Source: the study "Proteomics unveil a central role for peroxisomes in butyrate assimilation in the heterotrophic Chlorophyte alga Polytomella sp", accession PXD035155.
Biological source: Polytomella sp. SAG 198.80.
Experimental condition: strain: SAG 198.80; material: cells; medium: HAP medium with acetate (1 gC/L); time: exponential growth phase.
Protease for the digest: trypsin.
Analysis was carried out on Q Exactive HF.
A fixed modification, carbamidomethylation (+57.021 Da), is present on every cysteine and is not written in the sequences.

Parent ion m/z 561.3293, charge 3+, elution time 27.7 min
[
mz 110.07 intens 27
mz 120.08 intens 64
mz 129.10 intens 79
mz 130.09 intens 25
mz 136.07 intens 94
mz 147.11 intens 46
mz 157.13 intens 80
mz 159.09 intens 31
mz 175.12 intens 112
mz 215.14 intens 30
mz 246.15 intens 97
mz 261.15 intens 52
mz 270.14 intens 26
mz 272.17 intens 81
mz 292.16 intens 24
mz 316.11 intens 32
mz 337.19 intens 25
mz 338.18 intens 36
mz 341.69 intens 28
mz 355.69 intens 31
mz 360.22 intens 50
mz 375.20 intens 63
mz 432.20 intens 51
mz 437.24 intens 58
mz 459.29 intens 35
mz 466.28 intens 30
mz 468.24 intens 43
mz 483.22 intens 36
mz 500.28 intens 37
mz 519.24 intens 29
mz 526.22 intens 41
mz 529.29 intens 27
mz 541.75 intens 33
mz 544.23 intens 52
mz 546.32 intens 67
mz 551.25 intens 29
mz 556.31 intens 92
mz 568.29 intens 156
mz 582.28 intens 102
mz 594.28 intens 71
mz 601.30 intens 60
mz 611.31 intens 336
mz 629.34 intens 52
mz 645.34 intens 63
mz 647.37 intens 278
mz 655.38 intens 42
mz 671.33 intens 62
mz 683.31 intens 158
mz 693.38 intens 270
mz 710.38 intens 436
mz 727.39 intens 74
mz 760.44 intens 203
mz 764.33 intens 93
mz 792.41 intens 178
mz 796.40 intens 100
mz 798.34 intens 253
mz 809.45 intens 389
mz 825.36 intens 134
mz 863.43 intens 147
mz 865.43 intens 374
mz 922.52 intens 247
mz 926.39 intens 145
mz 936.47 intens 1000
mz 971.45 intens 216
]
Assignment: KPEQQVVLLTSVVNK (0.99)
Elemental formula: C75H132N20O23
Calculated mass: 1680.9774 Da
Mass error: -6.7 ppm
Explained intensity: 37%
Backbone bonds with an ion: 10 of 14
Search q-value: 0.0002
Precursor neutral mass: 1680.966 Da
Stretches of unproven order: K1-Q5
Peak annotations: y1-18 = 129.10 | y1-17 = 130.09 | y1 = 147.11 | y2 = 261.15 | b3-18 = 337.19 | b6^2 = 355.69 | y3 = 360.22 | y4 = 459.29 | y5-17 = 529.29 | y5 = 546.32 | internal-PEQQV = 582.28 | b5-17 = 594.28 | b5 = 611.31 | y6 = 647.37 | y12-18^2 = 655.38 | b6 = 710.38 | y7 = 760.44 | b7-17 = 792.41 | b7 = 809.45 | b8 = 922.52
Probably mixed in: KQWIVTGADDMYVR, 3+, precursor 561.28. Ions: y1 = 175.12 | y3 = 437.24 | y4 = 568.29 | y5 = 683.31 | y6 = 798.34 | y8 = 926.39